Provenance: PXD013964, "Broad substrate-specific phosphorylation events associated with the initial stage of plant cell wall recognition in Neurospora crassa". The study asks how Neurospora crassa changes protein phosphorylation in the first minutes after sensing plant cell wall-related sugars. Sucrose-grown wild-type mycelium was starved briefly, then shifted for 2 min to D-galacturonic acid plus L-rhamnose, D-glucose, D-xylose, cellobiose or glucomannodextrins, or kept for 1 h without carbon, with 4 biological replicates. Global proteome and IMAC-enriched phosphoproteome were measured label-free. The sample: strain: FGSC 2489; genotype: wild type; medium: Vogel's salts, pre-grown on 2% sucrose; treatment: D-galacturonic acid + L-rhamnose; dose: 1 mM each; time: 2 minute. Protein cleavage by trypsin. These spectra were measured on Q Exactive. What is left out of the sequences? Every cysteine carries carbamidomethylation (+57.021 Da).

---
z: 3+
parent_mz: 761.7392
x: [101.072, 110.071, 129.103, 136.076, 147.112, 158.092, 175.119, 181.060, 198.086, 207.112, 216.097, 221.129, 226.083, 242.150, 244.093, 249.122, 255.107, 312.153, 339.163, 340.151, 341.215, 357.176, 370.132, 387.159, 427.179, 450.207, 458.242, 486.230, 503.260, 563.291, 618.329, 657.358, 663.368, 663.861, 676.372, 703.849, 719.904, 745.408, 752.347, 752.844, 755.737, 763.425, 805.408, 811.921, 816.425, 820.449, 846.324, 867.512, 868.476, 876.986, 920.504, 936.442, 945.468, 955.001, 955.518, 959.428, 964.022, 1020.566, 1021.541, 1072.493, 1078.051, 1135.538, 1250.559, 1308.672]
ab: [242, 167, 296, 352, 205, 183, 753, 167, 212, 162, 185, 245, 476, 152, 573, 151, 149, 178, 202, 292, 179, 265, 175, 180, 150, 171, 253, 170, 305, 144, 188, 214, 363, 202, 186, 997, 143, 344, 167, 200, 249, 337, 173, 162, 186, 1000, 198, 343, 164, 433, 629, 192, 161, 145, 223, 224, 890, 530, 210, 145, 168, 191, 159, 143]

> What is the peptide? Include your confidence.
QDLSSINSISSQRPLPVAGASR
Chance of being right: 99%

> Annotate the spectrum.
820.449 [y16^2+]; 964.022 [y19^2+]; 175.119 [y1]; 920.504 [y18^2+]; 244.093 [b2]; 1020.566 [y20^2+]; 226.083 [b2-H2O]; 876.986 [y17^2+]; 663.368 [y13^2+]; 867.512 [y9]; 763.425 [y15^2+]; 340.151 [b3-NH3]; 357.176 [b3]; 755.737 [prec-H2O^3+]; 101.072 [a1]; 955.518 [y19-NH3^2+]; 339.163 [b3-H2O]; 216.097 [a2]; 158.092 [y1-NH3]; 805.408 [b15-NH3^2+]; 868.476 [y17-NH3^2+]; 427.179 [b4-NH3]; 719.904 [y14^2+]